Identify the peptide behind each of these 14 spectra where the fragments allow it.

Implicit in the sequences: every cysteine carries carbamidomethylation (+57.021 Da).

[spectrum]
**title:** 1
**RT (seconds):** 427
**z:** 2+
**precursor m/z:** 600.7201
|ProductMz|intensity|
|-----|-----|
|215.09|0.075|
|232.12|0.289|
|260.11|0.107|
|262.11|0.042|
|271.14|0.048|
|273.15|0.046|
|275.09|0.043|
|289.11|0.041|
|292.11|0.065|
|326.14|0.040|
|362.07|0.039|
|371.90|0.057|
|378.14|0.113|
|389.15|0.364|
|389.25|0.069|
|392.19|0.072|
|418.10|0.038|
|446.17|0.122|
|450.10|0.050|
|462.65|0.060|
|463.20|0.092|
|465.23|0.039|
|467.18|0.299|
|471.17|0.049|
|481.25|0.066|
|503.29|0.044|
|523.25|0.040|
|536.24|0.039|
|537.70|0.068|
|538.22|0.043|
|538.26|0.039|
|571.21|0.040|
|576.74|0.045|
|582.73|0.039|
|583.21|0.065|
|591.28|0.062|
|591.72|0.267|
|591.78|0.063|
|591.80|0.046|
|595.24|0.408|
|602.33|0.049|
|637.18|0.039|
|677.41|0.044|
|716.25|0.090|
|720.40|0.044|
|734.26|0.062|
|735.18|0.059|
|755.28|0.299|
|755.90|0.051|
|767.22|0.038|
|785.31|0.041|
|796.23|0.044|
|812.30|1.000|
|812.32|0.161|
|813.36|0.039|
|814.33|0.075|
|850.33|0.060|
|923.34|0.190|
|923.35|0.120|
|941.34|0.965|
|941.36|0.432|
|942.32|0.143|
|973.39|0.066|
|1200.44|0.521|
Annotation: y3 at 467.18 | y4 at 538.22 | y5 at 595.24 | y6 at 755.28 | y6++ at 378.14 | y7 at 812.30 | y8 at 941.34 | y8++ at 471.17 | b2 at 260.11 | b3 at 389.15 | b4 at 446.17 | b7 at 734.26 | y8-H2O at 923.34 | y8-NH3++ at 462.65 | b7-H2O at 716.25 | a2 at 232.12 | precursor-H2O++ at 591.72 | precursor at 1200.44
Assignment: CVEGCGACCK - 0.99

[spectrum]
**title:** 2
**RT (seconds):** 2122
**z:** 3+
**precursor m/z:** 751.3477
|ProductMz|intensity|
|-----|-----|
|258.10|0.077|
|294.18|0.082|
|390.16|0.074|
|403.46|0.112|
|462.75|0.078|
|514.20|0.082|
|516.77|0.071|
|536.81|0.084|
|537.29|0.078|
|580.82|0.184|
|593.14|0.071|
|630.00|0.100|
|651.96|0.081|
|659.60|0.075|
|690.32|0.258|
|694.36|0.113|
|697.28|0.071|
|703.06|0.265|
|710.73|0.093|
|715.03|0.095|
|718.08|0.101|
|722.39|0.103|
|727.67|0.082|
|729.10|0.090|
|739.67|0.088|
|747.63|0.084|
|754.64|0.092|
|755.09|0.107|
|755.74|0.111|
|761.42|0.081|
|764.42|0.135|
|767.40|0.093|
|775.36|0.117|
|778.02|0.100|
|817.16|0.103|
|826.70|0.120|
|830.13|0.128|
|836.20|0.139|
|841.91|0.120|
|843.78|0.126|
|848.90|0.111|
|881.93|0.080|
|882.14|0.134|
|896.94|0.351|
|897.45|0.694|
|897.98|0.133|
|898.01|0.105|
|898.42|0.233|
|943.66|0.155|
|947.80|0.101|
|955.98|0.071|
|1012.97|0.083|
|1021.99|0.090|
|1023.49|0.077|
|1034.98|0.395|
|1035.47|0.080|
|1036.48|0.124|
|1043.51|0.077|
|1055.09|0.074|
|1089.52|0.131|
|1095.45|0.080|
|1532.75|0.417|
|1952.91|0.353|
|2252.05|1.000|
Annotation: y2 at 294.18 | y8++ at 516.77 | y9++ at 580.82 | y12 at 1532.75 | y14++ at 896.94 | y15 at 1952.91 | y17+++ at 727.67 | precursor at 2252.05
Assignment: AIDCPYPCDKTCHNLIFK - 0.90

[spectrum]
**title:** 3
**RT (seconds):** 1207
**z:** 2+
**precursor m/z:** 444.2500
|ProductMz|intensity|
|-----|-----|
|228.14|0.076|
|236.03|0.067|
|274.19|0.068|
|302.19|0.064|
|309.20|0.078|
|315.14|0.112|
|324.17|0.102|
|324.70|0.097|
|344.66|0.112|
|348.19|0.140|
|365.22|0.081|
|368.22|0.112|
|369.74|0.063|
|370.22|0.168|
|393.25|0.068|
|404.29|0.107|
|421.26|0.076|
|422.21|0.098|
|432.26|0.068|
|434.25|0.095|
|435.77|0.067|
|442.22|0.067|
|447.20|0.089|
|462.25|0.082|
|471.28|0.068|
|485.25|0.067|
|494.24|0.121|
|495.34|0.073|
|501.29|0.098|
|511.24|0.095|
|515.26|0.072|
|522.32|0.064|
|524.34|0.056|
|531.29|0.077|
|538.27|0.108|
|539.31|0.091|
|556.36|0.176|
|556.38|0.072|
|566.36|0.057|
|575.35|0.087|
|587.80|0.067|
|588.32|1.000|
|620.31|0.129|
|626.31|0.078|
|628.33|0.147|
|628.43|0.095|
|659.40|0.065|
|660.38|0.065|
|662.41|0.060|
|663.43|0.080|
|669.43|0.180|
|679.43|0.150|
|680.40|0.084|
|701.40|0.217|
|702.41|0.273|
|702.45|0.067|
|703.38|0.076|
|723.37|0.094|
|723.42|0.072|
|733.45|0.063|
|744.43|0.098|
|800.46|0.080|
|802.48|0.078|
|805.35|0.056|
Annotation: y2 at 274.19 | y4 at 531.29 | y5 at 588.32 | y6 at 701.40 | y7 at 800.46
Assignment: SVLGQEVR - 0.98

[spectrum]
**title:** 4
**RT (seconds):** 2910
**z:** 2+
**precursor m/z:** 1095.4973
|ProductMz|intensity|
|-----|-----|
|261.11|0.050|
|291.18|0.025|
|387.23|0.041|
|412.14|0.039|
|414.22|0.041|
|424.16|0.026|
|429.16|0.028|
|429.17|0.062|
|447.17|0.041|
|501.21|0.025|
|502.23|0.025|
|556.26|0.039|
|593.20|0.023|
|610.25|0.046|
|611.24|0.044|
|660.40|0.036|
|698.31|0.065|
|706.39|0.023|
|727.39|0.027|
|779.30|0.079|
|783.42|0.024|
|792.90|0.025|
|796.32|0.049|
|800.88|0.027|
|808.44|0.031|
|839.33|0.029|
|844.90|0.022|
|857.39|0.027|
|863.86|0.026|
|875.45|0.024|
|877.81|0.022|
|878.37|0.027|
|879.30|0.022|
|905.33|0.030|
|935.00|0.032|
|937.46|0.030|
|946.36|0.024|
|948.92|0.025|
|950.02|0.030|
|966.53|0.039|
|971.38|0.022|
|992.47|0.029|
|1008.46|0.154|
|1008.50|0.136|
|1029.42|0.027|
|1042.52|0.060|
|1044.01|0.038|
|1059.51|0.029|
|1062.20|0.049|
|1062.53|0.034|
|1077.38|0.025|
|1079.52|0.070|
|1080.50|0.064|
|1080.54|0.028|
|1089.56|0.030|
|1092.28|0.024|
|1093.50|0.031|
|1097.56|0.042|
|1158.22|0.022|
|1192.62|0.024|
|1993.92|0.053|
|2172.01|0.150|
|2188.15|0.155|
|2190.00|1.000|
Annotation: y6 at 698.31 | y9 at 1008.46 | y10 at 1079.52 | y11 at 1192.62 | b4 at 447.17 | b6 at 796.32 | b4-H2O at 429.16 | b5-NH3 at 593.20 | b6-NH3 at 779.30 | b9-H2O at 1093.50 | precursor at 2190.00
Assignment: QCSAYWTTLAPNVEDYSGK - 0.90

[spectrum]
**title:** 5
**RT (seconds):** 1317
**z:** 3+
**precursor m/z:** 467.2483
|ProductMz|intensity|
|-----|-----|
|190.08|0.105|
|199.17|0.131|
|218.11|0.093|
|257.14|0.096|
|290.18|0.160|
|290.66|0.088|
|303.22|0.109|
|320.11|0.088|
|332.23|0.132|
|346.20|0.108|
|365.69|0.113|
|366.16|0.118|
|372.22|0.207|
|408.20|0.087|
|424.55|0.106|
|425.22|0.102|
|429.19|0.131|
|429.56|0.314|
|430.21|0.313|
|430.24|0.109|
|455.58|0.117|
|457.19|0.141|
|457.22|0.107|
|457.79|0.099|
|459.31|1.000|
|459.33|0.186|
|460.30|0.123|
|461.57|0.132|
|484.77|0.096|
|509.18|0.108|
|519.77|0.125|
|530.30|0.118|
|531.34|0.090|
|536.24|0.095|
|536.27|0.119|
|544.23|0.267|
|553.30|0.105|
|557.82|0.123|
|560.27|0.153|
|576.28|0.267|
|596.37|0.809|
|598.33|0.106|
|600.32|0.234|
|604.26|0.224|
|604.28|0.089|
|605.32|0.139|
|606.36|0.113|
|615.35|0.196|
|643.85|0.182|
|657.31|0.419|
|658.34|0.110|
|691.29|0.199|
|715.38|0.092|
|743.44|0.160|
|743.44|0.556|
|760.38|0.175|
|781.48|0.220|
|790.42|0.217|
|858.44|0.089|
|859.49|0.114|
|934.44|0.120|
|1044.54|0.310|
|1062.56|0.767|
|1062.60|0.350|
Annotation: y2 at 303.22 | y4 at 459.31 | y5 at 596.37 | y6 at 743.44 | y6++ at 372.22 | y7 at 858.44 | y9 at 1062.56 | y10++ at 600.32 | b6 at 657.31 | y5-NH3++ at 290.18 | y9-H2O at 1044.54 | precursor-NH3+++ at 461.57 | SHGF internal at 429.19
Assignment: LSHGFDFHGVRK - 0.90

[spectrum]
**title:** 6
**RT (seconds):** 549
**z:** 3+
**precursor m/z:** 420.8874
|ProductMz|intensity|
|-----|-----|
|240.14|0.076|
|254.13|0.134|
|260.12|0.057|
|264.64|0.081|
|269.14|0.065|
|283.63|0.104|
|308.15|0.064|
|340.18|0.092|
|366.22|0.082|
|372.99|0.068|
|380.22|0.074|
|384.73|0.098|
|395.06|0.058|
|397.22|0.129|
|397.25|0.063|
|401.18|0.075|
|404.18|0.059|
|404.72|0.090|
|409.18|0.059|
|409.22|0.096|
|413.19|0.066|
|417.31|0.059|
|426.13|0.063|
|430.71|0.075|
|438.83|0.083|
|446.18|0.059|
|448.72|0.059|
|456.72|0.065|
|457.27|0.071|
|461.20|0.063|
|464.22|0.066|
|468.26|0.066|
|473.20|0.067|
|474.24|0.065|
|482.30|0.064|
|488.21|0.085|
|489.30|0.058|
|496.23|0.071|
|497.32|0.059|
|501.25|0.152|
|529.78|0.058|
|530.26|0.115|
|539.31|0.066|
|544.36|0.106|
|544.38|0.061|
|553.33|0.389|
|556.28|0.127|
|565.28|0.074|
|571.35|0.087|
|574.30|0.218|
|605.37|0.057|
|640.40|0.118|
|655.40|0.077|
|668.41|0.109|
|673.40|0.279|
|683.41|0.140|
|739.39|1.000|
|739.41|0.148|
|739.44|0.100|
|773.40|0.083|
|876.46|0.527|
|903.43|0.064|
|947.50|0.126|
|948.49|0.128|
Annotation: y4 at 553.33 | y6 at 739.39 | y8 at 947.50 | y8++ at 474.24 | y9-NH3++ at 530.26 | y10-H2O++ at 565.28 | AEAH internal at 409.18 | y8 iso1 at 948.49
Assignment: LAEAHGEHLQR - 0.75

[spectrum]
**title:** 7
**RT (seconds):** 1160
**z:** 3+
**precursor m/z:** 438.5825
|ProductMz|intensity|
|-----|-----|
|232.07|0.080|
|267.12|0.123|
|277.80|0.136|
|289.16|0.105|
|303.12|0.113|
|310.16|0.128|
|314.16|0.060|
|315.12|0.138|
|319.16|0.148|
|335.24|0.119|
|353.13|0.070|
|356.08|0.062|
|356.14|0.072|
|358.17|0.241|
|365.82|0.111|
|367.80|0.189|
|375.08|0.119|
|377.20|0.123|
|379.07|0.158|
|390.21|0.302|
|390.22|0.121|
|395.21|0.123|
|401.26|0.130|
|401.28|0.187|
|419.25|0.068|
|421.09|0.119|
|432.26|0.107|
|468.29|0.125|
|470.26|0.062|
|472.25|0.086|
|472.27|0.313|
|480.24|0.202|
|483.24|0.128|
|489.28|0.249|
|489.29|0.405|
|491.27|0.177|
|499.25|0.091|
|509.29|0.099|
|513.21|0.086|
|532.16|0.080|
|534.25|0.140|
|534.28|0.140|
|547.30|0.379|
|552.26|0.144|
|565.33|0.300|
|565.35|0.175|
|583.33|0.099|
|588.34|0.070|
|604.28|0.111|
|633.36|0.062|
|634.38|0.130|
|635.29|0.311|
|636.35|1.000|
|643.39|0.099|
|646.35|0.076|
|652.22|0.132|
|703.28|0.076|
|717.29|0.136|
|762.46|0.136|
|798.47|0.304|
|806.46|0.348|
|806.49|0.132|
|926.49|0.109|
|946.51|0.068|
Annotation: y3 at 390.21 | y4 at 489.28 | y5 at 636.35 | y7 at 806.46 | y8++ at 472.25 | y7-NH3++ at 395.21 | y8-NH3 at 926.49 | b4-NH3 at 491.27 | b5-H2O at 547.30
Assignment: LKEHGIFVQSR - 0.98

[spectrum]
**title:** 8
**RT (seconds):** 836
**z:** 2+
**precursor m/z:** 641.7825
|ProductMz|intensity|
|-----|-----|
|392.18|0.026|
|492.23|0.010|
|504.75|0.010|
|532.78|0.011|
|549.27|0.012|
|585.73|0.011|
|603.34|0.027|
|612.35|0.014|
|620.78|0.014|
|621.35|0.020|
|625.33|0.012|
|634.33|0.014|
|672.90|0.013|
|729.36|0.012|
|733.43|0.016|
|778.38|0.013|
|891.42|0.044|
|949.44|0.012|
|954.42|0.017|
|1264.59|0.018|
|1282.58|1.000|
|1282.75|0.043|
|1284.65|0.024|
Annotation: y8 at 954.42
Assignment: GRDGYNLDGCR - 0.60

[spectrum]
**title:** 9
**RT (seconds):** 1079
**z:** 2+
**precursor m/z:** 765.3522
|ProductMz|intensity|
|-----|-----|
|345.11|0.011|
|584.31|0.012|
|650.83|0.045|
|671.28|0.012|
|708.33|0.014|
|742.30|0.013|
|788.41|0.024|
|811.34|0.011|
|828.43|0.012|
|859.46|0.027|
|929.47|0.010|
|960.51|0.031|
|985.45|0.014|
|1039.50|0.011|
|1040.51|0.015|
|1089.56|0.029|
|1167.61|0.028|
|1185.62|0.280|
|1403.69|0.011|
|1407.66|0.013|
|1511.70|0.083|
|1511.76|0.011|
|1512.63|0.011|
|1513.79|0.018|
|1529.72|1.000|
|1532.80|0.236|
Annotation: y6 at 788.41 | y7 at 859.46 | y8 at 960.51 | y10 at 1185.62 | y11++ at 650.83 | b3 at 345.11 | b6 at 671.28 | b7 at 742.30 | b9 at 985.45 | y10-H2O at 1167.61 | y10-H2O++ at 584.31 | b8-H2O at 811.34 | precursor at 1529.72
Assignment: NDDPQTASRPWDK - 0.99

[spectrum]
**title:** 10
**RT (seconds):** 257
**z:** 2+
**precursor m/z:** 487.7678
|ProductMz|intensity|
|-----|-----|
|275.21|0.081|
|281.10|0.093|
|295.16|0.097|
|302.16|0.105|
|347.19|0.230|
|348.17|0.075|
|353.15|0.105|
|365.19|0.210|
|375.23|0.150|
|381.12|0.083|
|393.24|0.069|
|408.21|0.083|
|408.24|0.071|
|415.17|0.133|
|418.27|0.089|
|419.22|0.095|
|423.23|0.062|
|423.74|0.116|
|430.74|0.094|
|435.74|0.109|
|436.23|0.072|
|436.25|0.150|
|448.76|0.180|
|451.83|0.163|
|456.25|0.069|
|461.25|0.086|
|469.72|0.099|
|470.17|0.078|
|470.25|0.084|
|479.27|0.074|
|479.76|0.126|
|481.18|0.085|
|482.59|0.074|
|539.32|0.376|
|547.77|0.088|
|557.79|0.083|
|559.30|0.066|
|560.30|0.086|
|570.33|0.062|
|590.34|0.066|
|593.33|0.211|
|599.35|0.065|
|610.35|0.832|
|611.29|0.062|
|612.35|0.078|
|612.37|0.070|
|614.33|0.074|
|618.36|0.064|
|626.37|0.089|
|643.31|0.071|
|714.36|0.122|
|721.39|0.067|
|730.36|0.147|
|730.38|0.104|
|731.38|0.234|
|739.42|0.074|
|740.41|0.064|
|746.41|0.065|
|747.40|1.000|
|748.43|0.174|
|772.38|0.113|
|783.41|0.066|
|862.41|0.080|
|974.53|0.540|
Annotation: y4 at 539.32 | y5 at 610.35 | y6 at 747.40 | y7++ at 430.74 | b3 at 365.19 | b4 at 436.23 | y5-NH3 at 593.33 | y6-NH3 at 730.38 | b3-H2O at 347.19 | b3-NH3 at 348.17 | precursor at 974.53
Assignment: NLHAVQHR - 0.98

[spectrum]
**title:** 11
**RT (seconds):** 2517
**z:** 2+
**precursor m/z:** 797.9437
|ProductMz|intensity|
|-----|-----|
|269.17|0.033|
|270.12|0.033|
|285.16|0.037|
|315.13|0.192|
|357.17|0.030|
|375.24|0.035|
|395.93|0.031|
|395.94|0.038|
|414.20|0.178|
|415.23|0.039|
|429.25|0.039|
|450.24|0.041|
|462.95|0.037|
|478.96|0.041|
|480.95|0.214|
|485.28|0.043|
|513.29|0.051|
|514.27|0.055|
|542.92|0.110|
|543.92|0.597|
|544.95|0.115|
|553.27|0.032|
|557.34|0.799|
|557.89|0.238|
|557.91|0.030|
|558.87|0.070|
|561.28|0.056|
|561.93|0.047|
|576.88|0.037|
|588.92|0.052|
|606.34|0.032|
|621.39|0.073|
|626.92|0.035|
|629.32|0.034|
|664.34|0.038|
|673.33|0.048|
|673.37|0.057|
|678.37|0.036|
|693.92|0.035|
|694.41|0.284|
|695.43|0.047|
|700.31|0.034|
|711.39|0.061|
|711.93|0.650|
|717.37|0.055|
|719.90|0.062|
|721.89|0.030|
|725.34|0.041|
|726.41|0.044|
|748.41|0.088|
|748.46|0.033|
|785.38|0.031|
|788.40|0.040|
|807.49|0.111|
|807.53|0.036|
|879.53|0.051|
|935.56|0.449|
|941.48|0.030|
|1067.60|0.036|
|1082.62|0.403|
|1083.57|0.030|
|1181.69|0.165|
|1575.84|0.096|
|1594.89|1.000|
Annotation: y5 at 557.34 | y6 at 694.41 | y7 at 807.49 | y9 at 935.56 | y10 at 1082.62 | y11 at 1181.69 | y13++ at 719.90 | y14++ at 748.41 | b3 at 285.16 | b4 at 414.20 | b7 at 717.37 | b8 at 788.40 | y13-NH3++ at 711.39 | precursor at 1594.89 | GQE internal at 315.13
Assignment: VGQEVFGALHPTALR - 0.99

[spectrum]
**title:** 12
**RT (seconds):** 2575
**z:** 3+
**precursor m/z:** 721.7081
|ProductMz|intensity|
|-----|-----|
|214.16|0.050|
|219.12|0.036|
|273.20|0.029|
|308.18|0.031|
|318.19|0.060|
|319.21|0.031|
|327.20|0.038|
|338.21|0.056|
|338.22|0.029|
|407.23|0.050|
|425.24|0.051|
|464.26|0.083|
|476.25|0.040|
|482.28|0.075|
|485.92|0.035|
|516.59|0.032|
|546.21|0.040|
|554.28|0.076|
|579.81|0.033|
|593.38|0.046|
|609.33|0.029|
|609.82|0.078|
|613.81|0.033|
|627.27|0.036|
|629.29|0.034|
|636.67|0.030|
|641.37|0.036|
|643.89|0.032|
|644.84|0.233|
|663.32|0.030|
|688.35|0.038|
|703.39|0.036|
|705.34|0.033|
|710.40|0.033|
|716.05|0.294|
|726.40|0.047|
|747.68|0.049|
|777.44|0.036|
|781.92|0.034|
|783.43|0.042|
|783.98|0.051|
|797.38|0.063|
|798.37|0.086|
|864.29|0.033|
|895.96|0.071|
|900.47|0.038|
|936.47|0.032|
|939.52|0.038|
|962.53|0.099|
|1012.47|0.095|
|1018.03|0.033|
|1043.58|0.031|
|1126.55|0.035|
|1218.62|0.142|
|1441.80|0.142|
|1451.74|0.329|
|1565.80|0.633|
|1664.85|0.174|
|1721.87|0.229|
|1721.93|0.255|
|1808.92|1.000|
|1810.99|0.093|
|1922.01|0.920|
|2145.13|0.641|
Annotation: y12++ at 609.33 | y13++ at 644.84 | y14 at 1451.74 | y15 at 1565.80 | y16 at 1664.85 | y17 at 1721.87 | y18 at 1808.92 | y19 at 1922.01 | y20++ at 1018.03 | y8-NH3 at 900.47 | y18-H2O++ at 895.96 | b3-NH3 at 338.21 | b4-NH3 at 425.24 | b5-NH3 at 482.28 | a2 at 214.16 | precursor-NH3+++ at 716.05
Assignment: QILSGVNYASAAAGIREETGR - 0.90

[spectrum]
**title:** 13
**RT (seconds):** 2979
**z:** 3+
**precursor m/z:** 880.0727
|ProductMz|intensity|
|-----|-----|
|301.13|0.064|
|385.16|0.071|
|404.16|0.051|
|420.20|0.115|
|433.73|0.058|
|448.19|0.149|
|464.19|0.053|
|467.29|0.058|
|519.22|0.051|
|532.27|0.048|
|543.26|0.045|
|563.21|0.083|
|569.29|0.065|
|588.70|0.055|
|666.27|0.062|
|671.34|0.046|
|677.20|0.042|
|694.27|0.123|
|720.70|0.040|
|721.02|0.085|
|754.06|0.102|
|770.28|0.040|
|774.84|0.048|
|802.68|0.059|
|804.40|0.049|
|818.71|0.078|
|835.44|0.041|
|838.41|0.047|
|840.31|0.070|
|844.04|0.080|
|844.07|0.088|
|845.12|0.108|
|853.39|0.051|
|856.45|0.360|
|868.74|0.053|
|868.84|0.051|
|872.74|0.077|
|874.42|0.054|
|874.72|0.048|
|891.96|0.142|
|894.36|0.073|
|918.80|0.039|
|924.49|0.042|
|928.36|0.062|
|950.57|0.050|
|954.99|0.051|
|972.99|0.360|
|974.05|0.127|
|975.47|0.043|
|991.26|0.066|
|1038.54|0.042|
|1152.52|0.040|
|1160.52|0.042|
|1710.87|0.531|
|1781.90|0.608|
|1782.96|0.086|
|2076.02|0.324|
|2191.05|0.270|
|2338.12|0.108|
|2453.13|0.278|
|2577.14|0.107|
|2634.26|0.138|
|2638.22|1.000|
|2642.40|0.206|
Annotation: y9 at 950.57 | y16 at 1710.87 | y17 at 1781.90 | y18++ at 972.99 | y19 at 2076.02 | y20 at 2191.05 | y21 at 2338.12 | y22 at 2453.13 | b4 at 448.19 | b5 at 563.21 | b6 at 694.27 | b8 at 928.36 | b7-NH3 at 840.31 | a4 at 420.20 | precursor at 2638.22
Assignment: ANDFDMYAPNASFEDPLTHAQGVK - 0.90

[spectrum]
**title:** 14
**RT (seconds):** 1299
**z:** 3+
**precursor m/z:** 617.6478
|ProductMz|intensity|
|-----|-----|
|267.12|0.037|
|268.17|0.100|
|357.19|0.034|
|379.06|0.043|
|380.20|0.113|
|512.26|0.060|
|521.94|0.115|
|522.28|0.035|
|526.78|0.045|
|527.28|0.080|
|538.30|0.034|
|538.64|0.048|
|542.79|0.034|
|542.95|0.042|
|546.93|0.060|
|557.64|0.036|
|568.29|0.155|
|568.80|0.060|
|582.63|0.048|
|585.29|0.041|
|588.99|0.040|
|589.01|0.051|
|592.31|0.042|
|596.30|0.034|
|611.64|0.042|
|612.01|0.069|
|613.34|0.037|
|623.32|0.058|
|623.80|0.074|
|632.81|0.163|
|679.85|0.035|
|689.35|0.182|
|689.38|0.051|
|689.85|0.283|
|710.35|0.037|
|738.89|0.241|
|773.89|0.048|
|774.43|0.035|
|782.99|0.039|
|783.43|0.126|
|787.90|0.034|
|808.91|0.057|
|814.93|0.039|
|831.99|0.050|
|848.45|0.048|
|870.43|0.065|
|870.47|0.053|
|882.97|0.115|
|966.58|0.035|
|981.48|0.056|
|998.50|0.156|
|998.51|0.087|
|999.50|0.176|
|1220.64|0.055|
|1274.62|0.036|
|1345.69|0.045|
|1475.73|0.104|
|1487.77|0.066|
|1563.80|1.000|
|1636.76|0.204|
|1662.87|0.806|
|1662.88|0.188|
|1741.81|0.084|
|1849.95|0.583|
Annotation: y4 at 512.26 | y9 at 998.50 | y10++ at 568.29 | y11++ at 632.81 | y12++ at 689.35 | y13++ at 738.89 | y14 at 1563.80 | y14+++ at 521.94 | y15 at 1662.87 | b11++ at 592.31 | y9-NH3 at 981.48 | y11-H2O++ at 623.80 | y14-NH3++ at 773.89 | b4-H2O at 357.19 | precursor-H2O+++ at 611.64 | IEH internal at 380.20 | y12++ iso1 at 689.85 | y9 iso1 at 999.50
Assignment: STVSVIEHKDSGVYSSR - 0.90

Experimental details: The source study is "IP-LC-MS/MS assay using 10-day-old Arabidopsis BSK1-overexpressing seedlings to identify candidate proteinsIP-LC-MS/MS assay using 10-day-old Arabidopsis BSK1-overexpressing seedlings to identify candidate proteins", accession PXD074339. organism=Arabidopsis thaliana. Conditions of this sample: material: seedlings; time: 10 days; extract: anti-GFP immunoprecipitation. Protein digestion was performed with trypsin. The mass spectrometer used was timsTOF Pro, with CID as the fragmentation method.